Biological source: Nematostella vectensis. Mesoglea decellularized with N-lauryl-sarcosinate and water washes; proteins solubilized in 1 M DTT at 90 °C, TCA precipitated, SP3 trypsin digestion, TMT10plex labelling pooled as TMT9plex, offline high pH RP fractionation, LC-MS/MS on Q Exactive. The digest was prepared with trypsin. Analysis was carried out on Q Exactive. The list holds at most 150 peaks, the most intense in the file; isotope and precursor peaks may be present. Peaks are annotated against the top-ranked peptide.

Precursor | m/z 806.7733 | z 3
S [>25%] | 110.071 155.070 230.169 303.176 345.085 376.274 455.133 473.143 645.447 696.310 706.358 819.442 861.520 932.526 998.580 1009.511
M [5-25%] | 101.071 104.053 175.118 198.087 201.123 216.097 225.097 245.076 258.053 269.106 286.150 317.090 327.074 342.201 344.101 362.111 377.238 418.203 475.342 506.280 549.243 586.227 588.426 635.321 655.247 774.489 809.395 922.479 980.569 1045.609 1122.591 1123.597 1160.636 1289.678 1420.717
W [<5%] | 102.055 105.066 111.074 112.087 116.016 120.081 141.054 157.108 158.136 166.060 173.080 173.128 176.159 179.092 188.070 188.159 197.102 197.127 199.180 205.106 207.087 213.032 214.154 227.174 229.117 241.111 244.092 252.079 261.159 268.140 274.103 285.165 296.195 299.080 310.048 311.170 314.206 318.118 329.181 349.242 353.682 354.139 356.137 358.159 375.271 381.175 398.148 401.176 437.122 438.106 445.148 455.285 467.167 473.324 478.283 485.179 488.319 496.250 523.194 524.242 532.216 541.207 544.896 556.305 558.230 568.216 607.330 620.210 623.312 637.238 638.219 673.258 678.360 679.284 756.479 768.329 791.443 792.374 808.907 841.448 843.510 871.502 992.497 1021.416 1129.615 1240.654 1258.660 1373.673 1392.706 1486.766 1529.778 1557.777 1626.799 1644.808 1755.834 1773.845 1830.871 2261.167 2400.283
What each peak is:
376.274 → y1
475.342 → y2
588.426 → y3
645.447 → y4
774.489 → y5
861.520 → y6
998.580 → y7
1129.615 → y8
1258.660 → y9
1486.766 → y11
377.238 → b1
506.280 → b2
635.321 → b3
706.358 → b4
819.442 → b5
932.526 → b6
1045.609 → b7
1160.636 → b8
1289.678 → b9
1420.717 → b10
1557.777 → b11
1644.808 → b12
1773.845 → b13
1830.871 → b14
756.479 → y5-H2O
843.510 → y6-H2O
980.569 → y7-H2O
556.305 → y8-H2O 2+
1240.654 → y9-H2O
1626.799 → b12-H2O
1755.834 → b13-H2O
349.242 → a1
478.283 → a2
607.330 → a3
678.360 → a4
791.443 → a5
1529.778 → a11
197.102 → int. HS-CO
199.180 → int. LL-CO
201.123 → int. LD-CO
207.087 → int. HS-H2O
225.097 → int. HS
227.174 → int. LL
229.117 → int. LD
241.111 → int. MH-CO
245.076 → int. DE
269.106 → int. MH
274.103 → int. SEG
342.201 → int. LLD
354.139 → int. HSE
356.137 → int. MHS
358.159 → int. LDE
398.148 → int. EMH
455.285 → int. LLLD
485.179 → int. EMHS
102.055 → imm E
104.053 → imm M
110.071 → imm H
120.081 → imm F
230.169 → whole tag
111.074 → imm H M+1
Sequence: (tmt)-FEEALLLDEMHSEGLVK(tmt) 99%
Elemental formula: C103[13C]8H178N22[15N]2O33S
Calculated mass: 2417.2918 Da
Error: +2.6 ppm
Share of listed intensity explained: 51%
Backbone bonds with an ion: 16 of 16
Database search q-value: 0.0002
Source protein: Uncharacterized protein (NEMVEDRAFT_v1g20036, A7S4U1)
Residues: 362-378
Taxon: Nematostella vectensis
Precursor neutral mass: 2417.298 Da